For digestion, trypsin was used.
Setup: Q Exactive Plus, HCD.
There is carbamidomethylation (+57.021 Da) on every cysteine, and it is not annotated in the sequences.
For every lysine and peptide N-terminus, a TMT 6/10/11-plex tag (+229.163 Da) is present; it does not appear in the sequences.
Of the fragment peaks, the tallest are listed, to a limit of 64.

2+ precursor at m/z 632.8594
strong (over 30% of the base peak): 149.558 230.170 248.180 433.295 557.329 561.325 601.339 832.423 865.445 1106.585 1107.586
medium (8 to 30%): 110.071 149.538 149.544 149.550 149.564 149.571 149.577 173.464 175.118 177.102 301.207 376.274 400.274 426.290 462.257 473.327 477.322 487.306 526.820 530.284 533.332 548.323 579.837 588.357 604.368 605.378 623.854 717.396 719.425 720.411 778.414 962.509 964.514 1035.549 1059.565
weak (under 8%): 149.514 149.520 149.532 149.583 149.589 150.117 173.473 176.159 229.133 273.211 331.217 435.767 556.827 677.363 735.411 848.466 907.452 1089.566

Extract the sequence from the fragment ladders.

The precursor ion (m/z 632.8594, charge 2+) has a neutral mass of 1263.704 Da.

y series, read from the C-terminus, starting from water plus a proton (19.018):
y1 376.274: +357.256 = K(+229.16)
y2 433.295: +57.021 = G
y3 548.323: +115.028 = D
y4 677.363: +129.040 = E
y5 778.414: +101.051 = T
y6 865.445: +87.031 = S
y7 964.514: +99.069 = V
From the last y ion to the whole peptide (MH+): 300.20 = A with the terminal +229.16

b series (read from the N-terminus; start 1.007, a proton):
b1 301.207: +300.200 = A with the terminal +229.16
b2 400.274: +99.067 = V
b3 487.306: +87.032 = S
b4 588.357: +101.051 = T
b5 717.396: +129.039 = E
b6 832.423: +115.027 = D
How far from the last b ion to MH+ minus water? 414.28 = a mass that would fit G + K(+229.16)

Matched peptide: AVSTEDGK. Calculated mass: 1263.708 Da.

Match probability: 99%
Interpreted peaks:
376.274 → y1+ +K
433.295 → y2+ +G
548.323 → y3+ +D
677.363 → y4+ +E
778.414 → y5+ +T
865.445 → y6+ +S
964.514 → y7+ +V
301.207 → b1+ +A
400.274 → b2+ +V
487.306 → b3+ +S
588.357 → b4+ +T
717.396 → b5+ +E
832.423 → b6+ +D
273.211 → a1+
623.854 → prec-H2O++
230.170 → intact tag